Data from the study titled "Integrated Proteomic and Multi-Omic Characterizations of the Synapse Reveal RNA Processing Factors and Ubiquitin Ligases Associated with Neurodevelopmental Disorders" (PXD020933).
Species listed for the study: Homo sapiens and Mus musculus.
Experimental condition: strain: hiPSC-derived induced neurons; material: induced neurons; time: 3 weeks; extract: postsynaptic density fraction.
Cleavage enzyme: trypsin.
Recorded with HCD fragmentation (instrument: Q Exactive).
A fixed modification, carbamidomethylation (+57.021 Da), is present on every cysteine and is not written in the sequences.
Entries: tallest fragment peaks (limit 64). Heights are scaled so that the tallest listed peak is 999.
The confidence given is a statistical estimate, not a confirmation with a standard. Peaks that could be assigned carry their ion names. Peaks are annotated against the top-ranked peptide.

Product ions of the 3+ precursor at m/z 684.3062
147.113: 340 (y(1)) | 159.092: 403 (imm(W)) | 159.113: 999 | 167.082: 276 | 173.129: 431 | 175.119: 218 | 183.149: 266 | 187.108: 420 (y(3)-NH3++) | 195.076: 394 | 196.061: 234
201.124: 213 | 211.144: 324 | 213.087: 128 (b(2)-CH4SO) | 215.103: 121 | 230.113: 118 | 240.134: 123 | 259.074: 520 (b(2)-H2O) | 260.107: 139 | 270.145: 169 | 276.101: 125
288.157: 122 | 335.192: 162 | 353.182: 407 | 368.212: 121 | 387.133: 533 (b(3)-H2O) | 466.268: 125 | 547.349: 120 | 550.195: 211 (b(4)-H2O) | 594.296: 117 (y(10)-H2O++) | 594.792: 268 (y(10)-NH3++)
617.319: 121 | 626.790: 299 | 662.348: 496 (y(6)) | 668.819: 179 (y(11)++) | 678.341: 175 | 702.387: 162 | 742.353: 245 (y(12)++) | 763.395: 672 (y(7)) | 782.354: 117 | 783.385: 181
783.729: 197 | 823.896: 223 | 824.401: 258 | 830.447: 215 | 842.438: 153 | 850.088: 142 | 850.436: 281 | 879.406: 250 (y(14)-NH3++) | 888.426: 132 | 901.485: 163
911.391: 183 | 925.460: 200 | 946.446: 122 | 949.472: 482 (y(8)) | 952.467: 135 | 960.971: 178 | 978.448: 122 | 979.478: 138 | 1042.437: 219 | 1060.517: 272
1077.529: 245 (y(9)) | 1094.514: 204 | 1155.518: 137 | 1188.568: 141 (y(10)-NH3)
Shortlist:
1. EM(ox)QYFMQQWTGTNKDK (99%)
Modified residues: oxidation on M2; Elemental formula: C89H131N23O29S2; Share of listed intensity explained: 36%; Cleavages seen: 7 of 15; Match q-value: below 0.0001; Residues whose order the peaks leave open: E1-Y4, M6-Q7, G11-D15